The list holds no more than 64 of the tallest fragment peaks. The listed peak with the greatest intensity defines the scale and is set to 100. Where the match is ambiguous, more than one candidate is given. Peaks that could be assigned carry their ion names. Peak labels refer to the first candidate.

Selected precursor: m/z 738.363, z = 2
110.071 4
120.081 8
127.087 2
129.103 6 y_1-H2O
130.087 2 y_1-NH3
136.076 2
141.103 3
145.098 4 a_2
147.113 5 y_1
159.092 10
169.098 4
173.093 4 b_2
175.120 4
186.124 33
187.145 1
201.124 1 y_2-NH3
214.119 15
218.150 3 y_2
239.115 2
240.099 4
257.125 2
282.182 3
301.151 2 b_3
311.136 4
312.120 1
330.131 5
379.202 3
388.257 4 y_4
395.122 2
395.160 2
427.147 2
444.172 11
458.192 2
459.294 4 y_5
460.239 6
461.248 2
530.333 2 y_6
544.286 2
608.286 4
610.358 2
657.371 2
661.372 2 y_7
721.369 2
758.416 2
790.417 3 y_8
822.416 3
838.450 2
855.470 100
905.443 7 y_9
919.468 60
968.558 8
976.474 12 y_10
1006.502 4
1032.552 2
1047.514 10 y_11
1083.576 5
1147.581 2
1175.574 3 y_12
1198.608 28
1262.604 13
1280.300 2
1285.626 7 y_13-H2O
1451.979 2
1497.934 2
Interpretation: TAQQAADEMAAGLAK
Reliability: 0.99
Modified residues: none
Monoisotopic mass: 1474.7086 Da
Share of listed intensity explained: 17%
Bonds covered: 12 of 14
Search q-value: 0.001
Protein match: Probable sugar-binding periplasmic protein (FUT82_15225, A0A0B7GUY2)
Position in protein: 401-415
Precursor neutral mass: 1474.711 Da
Order not shown by the fragments: T1-A2, G12-L13

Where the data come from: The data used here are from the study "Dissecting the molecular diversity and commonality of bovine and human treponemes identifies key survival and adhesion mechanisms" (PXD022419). Sample conditions: organism: Treponema phagedenis; material: cell pellet. The peptides result from digestion with trypsin. Instrument used: Q Exactive.